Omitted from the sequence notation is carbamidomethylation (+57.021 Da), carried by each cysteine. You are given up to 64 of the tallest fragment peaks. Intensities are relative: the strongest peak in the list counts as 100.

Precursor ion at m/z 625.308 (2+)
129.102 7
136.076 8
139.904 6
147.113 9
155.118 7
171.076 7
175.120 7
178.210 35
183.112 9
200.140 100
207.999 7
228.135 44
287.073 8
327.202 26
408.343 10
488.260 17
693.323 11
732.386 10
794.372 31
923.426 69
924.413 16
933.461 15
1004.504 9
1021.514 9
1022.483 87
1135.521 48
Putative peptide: NLVETSQAEMK, high
Modified residues: none
Theoretical neutral mass: 1248.6020 Da
Matched intensity: 52%
Bond coverage: 5 of 10
Protein's organism: Trichoplusia ni
Peak labels: {"a2": 200.140, "y9": 1022.483, "b2": 228.135, "y7": 794.372, "b3": 327.202, "y6": 693.323, "y1": 147.113, "y1-H2O": 129.102}

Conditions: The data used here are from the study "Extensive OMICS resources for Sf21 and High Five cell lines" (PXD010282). Species listed for the study: Spodoptera frugiperda and Trichoplusia ni. Sample conditions: strain: High Five; material: cells; extract: tryptic peptides, high pH reversed-phase prefractionated; method: MaxQuant Andromeda peak list, HCD FTMS. Digestion was done with trypsin. Peaks come from MaxQuant's processed lists, in which most multiply charged fragments are given as 1+.